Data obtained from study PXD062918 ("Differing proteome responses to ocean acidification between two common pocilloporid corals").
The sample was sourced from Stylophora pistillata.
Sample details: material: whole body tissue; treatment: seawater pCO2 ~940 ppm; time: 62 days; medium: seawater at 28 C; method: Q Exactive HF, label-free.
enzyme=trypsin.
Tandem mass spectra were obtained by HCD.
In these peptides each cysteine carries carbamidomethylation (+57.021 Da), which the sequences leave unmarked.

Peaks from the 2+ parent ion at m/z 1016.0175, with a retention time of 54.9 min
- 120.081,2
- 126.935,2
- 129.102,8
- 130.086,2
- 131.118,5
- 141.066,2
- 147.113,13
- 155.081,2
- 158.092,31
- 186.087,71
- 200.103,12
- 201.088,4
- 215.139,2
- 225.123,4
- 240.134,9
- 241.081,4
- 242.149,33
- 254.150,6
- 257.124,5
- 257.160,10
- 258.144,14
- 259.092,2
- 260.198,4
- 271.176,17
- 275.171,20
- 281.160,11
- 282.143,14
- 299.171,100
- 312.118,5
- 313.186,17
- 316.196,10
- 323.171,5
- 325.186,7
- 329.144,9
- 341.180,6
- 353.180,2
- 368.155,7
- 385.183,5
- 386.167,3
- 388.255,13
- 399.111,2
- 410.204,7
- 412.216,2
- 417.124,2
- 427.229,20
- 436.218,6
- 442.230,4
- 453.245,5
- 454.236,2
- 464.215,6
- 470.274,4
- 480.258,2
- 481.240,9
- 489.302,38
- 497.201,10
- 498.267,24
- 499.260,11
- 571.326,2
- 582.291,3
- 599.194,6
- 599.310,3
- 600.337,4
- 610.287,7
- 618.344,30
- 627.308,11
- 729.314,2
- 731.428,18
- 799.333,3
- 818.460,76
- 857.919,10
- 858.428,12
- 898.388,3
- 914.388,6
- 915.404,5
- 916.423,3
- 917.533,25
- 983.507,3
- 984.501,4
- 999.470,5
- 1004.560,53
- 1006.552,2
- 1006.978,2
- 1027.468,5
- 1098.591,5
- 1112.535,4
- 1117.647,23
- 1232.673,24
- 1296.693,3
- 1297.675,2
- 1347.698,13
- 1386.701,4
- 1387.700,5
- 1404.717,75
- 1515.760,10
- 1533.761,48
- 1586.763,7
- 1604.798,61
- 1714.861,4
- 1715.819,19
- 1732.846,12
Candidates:
- NALQAEGDDLSVSLETLQK (confidence 99%)
PTMs: none; Calculated mass: 2030.0168 Da; Precursor neutral mass: 2030.020 Da; Order taken from the database: N1-A2
Fragment ions:
129.102	y1-H2O
130.086	y1-NH3
147.113	y1
158.092	a2
186.087	b2
200.103	int QA
201.088	int AE
215.139	int TL
242.149	int LQ
257.160	y2-H2O
258.144	y2-NH3
271.176	a3
275.171	y2
281.160	b3-H2O
282.143	b3-NH3
299.171	b3
313.186	int ALQ
329.144	int QAE
386.167	int QAEG
388.255	y3
410.204	b4-NH3
417.124	int EGDD
427.229	b4
442.230	int LQAE
470.274	a5
480.258	b5-H2O
481.240	b5-NH3
489.302	y4
498.267	b5
599.310	a6
600.337	y5-H2O
610.287	b6-NH3
618.344	y5
627.308	b6
731.428	y6
818.460	y7
857.919	y16-H2O^2
858.428	y16-H2O^2 isotope
914.388	b9
917.533	y8
999.470	a10
1004.560	y9
1027.468	b10
1117.647	y10
1232.673	y11
1347.698	y12
1386.701	y13-H2O
1387.700	y13-NH3
1404.717	y13
1515.760	y14-H2O
1533.761	y14
1604.798	y15
1714.861	y16-H2O
1715.819	y16-NH3
1732.846	y16